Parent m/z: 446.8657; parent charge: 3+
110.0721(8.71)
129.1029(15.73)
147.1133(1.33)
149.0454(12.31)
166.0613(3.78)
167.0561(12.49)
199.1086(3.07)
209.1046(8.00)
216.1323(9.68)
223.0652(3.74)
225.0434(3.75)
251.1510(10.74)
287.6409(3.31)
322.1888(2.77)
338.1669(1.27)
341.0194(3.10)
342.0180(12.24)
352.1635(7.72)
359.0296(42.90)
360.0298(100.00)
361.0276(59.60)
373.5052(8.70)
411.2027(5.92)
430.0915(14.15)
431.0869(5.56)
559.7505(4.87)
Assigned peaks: 147.1133 [y1 +K], 251.1510 [b2 +LH], 322.1888 [b3 +A], 287.6409 [b5(2+) +HD], 352.1635 [b6(2+) +E], 129.1029 [y1-H2O], 110.0721 [imm. H]
Top candidate: LHAHDESNQC(cam)K
Assignment confidence: high, 90%
PTMs: carbamidomethylation on C10
Molecular formula: C53H83N19O20S
Monoisotopic mass: 1337.5782 Da
Share of listed intensity explained: 14%
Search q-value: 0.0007
Protein: Small ribosomal subunit protein uS17 (rpsQ, A0A2S3WVG3)
Location: 47-57
Organism: Pseudomonas putida

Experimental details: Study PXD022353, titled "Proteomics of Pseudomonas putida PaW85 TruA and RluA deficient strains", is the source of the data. The biological source of the sample is Pseudomonas putida KT2440. Sample conditions: strain: PaW85 (KT2440 isogenic); material: whole cells; genotype: wild type; medium: M9 glucose + casamino acids; time: mid-log phase. The digesting enzyme was trypsin. Instrument | LTQ Orbitrap XL.